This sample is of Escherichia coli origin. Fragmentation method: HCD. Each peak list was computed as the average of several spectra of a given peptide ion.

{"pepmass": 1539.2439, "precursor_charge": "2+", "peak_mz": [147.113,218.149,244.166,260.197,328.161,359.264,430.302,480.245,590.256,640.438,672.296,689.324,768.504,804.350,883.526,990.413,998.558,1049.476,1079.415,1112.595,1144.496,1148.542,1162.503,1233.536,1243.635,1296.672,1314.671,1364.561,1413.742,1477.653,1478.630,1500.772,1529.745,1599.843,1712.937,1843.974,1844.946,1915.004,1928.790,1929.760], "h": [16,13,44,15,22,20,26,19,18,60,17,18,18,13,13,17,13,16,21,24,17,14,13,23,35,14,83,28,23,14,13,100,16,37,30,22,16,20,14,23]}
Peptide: AAN(+0.98)AFDVDGETAAMLVSVAMNDDQPIAVLK, probability 0.99
PTMs: deamidation on N3; Bonds covered: 17 of 29; Residues whose order the peaks leave open: A1-A12, P25-I26
Peak labels: 147.113 = y1, 260.197 = y2, 359.264 = y3, 430.302 = y4, 640.438 = y6, 672.296 = b7-H2O, 768.504 = y7, 883.526 = y8, 998.558 = y9, 1112.595 = y10, 1243.635 = y11, 1296.672 = y12-H2O, 1314.671 = y12, 1413.742 = y13, 1500.772 = y14, 1599.843 = y15, 1712.937 = y16, 1843.974 = y17, 1915.004 = y18